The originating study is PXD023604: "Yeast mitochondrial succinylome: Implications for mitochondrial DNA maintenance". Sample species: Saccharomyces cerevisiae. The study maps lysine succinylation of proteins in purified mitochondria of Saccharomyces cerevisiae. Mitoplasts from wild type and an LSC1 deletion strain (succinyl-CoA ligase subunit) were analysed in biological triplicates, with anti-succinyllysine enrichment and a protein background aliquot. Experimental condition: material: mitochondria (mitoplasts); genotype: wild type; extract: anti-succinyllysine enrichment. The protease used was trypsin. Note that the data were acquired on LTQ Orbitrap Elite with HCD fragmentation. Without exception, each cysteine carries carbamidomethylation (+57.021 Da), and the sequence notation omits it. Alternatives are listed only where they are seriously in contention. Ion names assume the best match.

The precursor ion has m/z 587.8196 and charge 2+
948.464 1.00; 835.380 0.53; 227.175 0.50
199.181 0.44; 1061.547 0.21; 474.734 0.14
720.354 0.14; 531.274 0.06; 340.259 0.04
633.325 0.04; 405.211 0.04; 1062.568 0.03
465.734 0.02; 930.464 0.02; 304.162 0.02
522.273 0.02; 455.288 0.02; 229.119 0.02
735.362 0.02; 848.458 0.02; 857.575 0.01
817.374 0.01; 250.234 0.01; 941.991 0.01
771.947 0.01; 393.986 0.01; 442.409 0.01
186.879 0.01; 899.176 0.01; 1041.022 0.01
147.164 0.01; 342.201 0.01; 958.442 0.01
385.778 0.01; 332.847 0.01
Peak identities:
304.162: y2
405.211: y3
633.325: y4
720.354: y5
835.380: y6
948.464: y7
474.734: y7^2
1061.547: y8
531.274: y8^2
227.175: b2
340.259: b3
455.288: b4
817.374: y6-H2O
465.734: y7-H2O^2
522.273: y8-H2O^2
199.181: a2
229.119: internal ID
342.201: internal LID
Candidates, best first:
* ILIDSK(succ)TER (prob. 99%)
PTMs: succinylation on K6
Chemical formula: C50H87N13O19
Calculated mass: 1173.6241 Da
Error: +0.5 ppm
Intensity explained: 93%
Backbone bonds with an ion: 7 of 8
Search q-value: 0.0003
From protein: Dihydrolipoyl dehydrogenase, mitochondrial (LPD1, P09624)
Residues the ladder does not order: E8-R9